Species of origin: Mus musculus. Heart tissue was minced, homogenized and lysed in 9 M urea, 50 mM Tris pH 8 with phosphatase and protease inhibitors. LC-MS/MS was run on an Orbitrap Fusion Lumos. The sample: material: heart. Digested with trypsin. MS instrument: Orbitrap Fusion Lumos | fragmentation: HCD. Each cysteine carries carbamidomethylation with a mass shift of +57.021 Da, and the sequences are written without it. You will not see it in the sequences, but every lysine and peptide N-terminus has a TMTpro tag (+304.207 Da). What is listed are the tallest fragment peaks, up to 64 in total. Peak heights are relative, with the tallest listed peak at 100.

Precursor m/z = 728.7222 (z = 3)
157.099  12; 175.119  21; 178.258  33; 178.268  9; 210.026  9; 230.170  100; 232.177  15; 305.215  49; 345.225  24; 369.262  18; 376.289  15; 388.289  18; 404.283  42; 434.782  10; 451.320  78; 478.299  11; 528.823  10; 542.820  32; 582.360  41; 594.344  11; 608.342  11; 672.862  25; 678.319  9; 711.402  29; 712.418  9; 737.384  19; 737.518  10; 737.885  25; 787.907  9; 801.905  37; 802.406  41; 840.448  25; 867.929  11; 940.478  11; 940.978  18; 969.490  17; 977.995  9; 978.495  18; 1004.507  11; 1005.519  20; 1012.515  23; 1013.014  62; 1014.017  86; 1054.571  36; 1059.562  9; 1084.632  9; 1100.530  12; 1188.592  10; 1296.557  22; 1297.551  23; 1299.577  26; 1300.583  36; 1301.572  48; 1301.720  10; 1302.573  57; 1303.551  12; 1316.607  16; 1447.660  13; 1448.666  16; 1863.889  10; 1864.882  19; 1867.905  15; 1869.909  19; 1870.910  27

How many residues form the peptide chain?
Residue count: 10.

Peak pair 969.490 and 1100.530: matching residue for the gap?
Gap: 131.040 | Match: methionine (M) | Residue mass: 131.040

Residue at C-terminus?
Lysine, K.

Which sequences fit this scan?
1) KMSEMEEEMK - 0.99

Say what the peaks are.
451.32: y1, 305.22: tag ion, 582.36: y2, 802.41: b8++ iso1, 801.91: b8++, 1300.58: y8-NH3 iso1, 542.82: b4++, 711.40: y3, 1299.58: y8-NH3, 737.89: b7++ iso1, 840.45: y4, 672.86: b6++, 737.38: b7++, 369.26: b1++, 969.49: y5, 1316.61: y8, 1100.53: y6, 478.30: b3++, 608.34: b5++, 737.52: b1, 434.78: b2++, 1084.63: b4

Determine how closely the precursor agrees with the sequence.
The expected m/z is 728.7225, making the error -0.5 ppm.

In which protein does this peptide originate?
Protein phosphatase 1 regulatory subunit 12B (Ppp1r12b, Q8BG95), residues 939 to 948.

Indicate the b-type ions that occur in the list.
b1, b2, b3, b4, b5, b6, b7 and b8.

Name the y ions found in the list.
y1, y2, y3, y4, y5, y6 and y8.